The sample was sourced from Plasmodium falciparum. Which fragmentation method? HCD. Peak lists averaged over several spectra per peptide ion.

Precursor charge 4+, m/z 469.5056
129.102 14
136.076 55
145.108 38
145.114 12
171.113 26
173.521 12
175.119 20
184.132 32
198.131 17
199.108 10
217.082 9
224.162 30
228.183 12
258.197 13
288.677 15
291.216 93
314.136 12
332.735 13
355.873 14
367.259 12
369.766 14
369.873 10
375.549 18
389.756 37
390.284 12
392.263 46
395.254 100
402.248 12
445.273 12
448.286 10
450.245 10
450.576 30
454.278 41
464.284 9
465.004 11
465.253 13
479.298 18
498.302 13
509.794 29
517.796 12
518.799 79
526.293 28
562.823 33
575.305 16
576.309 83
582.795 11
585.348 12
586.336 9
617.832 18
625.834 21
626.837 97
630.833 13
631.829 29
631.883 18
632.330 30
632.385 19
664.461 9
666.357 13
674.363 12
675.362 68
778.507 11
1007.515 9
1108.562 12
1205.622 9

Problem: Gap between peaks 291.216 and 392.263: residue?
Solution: Taking the difference yields 101.047, in agreement with threonine (T), residue mass 101.048.

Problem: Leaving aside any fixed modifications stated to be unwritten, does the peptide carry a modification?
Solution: Yes; an iTRAQ 4-plex tag on the N-terminus, an iTRAQ 4-plex tag on K10 and an iTRAQ 4-plex tag on K12.

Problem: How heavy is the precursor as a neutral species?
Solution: By the relation M = (m/z − 1.00728) × 4, M is 1873.993 Da.

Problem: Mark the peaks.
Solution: 291.216 y1 +K[+144.1021], 392.263 y2 +T, 664.461 y3 +K[+144.1021], 332.735 y3(2+), 778.507 y4 +N, 389.756 y4(2+), 454.278 y5(2+) +E, 518.799 y6(2+) +E, 576.309 y7(2+) +D, 626.837 y8(2+) +T, 675.362 y9(2+) +P, 450.576 y9(3+), 258.197 b1 +[+144.1021]-I, 395.254 b2 +H, 198.131 b2(2+), 526.293 b3 +M, 445.273 y5-H2O(2+), 509.794 y6-H2O(2+), 617.832 y8-H2O(2+), 666.357 y9-H2O(2+), 367.259 a2, 498.302 a3, 465.004 p-H2O(4+), 465.253 p-NH3(4+), 171.113 int PT-CO, 199.108 int PT, 217.082 int TD, 314.136 int PTD, 145.108 cleaved tag

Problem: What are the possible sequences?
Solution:
1. [+144.1021]-IHMPTDEENK[+144.1021]TK[+144.1021] - firm

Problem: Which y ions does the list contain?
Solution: y1, y2, y3, y4, y5, y6, y7, y8 and y9.

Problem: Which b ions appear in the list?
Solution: b1, b2 and b3.